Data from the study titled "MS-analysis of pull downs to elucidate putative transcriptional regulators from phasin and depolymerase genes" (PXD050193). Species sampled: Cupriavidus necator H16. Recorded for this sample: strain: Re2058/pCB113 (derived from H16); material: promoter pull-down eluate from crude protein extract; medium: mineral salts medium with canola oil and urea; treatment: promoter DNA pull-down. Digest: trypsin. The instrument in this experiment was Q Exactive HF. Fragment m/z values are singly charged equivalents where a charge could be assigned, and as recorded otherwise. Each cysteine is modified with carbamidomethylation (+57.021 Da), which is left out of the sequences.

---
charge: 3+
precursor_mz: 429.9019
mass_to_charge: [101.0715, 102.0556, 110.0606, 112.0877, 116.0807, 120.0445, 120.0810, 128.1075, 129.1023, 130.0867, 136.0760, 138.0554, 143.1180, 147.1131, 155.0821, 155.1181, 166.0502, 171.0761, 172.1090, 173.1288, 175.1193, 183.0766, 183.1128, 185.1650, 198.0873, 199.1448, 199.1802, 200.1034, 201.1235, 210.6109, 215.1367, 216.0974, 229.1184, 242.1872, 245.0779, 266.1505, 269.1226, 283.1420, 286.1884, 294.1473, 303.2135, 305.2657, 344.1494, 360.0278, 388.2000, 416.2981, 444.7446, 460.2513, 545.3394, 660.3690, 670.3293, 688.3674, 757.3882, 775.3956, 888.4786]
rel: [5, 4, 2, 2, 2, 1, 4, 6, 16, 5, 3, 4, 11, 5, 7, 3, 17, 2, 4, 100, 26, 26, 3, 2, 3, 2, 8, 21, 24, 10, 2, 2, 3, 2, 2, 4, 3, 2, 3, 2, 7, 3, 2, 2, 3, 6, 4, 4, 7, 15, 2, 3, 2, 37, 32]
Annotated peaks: 175.1193 = y1 +R; 303.2135 = y2 +K; 416.2981 = y3 +L; 545.3394 = y4 +E; 660.3690 = y5 +D; 775.3956 = y6 +D; 388.2000 = y6++; 888.4786 = y7 +I; 444.7446 = y7++; 200.1034 = b2 +AQ; 286.1884 = y2-NH3; 757.3882 = y6-H2O; 183.0766 = b2-NH3; 269.1226 = b3-H2O; 172.1090 = a2; 173.1288 = int SI-CO; 183.1128 = int SI-H2O; 198.0873 = int QS-H2O; 201.1235 = int SI; 216.0974 = int QS; 229.1184 = int ID; 242.1872 = int LK; 245.0779 = int DE; 101.0715 = Imm-Q; 102.0556 = Imm-E; 112.0877 = Imm-R-NH3
Putative IDs:
  AQSIIDDELKR [almost certain]
Modified residues: none; Chemical formula: C54H94N16O20; Calculated mass: 1286.6830 Da; Precursor error: +0.7 ppm; Explained intensity: 72%; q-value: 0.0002; Protein match: DNA-directed RNA polymerase subunit beta (rpoB, Q0K606); Taxon: Cupriavidus necator; Neutral mass: 1286.684 Da